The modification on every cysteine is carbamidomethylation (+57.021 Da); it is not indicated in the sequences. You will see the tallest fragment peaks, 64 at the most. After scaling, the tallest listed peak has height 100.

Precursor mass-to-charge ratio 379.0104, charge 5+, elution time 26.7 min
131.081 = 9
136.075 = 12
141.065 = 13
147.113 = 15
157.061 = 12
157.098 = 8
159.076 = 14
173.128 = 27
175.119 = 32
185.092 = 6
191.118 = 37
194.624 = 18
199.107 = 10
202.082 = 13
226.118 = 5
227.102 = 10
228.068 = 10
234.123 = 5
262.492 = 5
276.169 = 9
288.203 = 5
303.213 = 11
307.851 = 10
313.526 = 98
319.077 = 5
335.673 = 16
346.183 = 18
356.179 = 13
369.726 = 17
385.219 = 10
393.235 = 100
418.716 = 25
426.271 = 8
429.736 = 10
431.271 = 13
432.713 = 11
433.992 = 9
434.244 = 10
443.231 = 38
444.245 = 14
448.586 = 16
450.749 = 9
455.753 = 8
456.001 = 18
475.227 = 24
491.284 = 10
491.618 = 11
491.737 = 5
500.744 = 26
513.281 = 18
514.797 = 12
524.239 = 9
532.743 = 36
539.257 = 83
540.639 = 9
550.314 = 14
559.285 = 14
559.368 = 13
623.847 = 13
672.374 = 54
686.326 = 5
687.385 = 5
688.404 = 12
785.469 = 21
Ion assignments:
mz,ion
131.08,a2
141.07,b2-18
159.08,b2
175.12,y1
262.49,y6(3+)
303.21,y2
393.24,y6(2+)
431.27,y3
448.59,y11(3+)
450.75,y7(2+)
491.28,y12(3+)
491.62,y12(3+) 13C
514.80,y8(2+)
550.31,y9(2+)
559.29,internal PFAKD
559.37,y4
623.85,y10(2+)
672.37,y11(2+)
688.40,y5
785.47,y6
Proposed sequence: ASNFKPFAKDPEKQKR
Conf.: very high, 99%
PTMs: none
Formula: C85H135N25O24
Mass error: +2.3 ppm
Bonds covered: 13 of 15
Protein: G patch domain-containing protein 1 (GPATCH1, Q9BRR8)
Location: 500-515
Taxon: Homo sapiens
Neutral mass: 1890.016 Da

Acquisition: In terms of species, the sample is from Homo sapiens. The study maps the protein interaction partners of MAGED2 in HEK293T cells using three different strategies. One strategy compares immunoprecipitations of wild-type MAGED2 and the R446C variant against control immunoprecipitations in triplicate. Sample details: strain: HEK293T; material: cells. Digestion enzyme: trypsin. Spectra were acquired by HCD fragmentation.